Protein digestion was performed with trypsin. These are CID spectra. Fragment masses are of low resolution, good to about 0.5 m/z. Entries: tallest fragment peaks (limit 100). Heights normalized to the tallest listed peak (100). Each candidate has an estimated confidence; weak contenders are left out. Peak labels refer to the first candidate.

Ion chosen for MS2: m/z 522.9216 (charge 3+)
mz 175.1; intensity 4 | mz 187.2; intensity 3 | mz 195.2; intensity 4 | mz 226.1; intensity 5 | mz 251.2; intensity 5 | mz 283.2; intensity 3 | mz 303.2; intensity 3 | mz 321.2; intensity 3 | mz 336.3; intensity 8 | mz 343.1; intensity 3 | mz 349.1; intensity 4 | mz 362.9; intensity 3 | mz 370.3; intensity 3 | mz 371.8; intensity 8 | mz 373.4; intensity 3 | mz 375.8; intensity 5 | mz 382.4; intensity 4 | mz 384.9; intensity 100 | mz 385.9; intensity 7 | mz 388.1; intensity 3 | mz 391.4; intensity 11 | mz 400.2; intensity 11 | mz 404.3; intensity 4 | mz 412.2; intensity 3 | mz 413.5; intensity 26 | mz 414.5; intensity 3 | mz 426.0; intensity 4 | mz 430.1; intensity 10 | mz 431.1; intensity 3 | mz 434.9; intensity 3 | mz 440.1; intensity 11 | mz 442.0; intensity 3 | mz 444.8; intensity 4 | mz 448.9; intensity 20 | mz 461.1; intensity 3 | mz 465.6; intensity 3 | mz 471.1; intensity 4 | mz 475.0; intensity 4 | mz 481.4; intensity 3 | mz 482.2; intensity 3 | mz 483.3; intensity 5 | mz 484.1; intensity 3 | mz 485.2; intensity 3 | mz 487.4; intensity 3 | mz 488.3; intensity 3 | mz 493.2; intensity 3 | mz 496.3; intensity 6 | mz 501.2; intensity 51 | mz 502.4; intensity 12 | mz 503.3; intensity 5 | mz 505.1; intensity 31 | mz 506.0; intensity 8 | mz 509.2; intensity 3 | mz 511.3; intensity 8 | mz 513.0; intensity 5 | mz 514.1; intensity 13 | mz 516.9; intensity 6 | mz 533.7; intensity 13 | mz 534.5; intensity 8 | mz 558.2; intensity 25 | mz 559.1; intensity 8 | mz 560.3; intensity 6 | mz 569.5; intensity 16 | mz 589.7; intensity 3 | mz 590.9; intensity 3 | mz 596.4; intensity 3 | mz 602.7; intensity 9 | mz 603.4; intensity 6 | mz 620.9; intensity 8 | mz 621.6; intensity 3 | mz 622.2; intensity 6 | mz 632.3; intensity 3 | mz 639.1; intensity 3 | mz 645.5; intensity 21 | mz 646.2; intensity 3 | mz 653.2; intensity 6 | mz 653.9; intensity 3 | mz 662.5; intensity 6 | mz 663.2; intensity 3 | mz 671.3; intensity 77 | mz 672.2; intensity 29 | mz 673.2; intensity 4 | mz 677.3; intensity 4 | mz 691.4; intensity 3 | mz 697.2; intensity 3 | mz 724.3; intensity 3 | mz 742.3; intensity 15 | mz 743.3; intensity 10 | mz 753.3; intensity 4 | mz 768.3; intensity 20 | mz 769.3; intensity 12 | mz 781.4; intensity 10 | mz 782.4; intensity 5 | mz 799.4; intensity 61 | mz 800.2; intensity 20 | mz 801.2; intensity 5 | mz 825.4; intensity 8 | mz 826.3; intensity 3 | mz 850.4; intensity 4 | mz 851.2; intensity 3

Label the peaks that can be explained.
| m/z | ion |
|---|---|
| 799.4 | y7 |
| 400.2 | y7^2 |
| 448.9 | y8^2 |
| 505.1 | y9^2 |
| 533.7 | y10^2 |
| 569.5 | y11^2 |
| 430.1 | b4 |
| 501.2 | b5 |
| 558.2 | b6 |
| 671.3 | b7 |
| 768.3 | b8 |
| 384.9 | b8^2 |
| 781.4 | y7-H2O |
| 391.4 | y7-H2O^2 |
| 431.1 | b4+i |
| 502.4 | b5+i |
| 559.1 | b6+i |
| 672.2 | b7+i |
| 769.3 | b8+i |
| 800.2 | y7+i |

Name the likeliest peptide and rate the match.
GENEAGLPNM(ox)SLQGK(+6)
P(correct): 98%

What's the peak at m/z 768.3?
Peak at m/z 768.3, assigned b8: the first 8 residues (GENEAGLP), charge 1+.

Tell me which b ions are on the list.
b4, b5, b6, b7 and b8.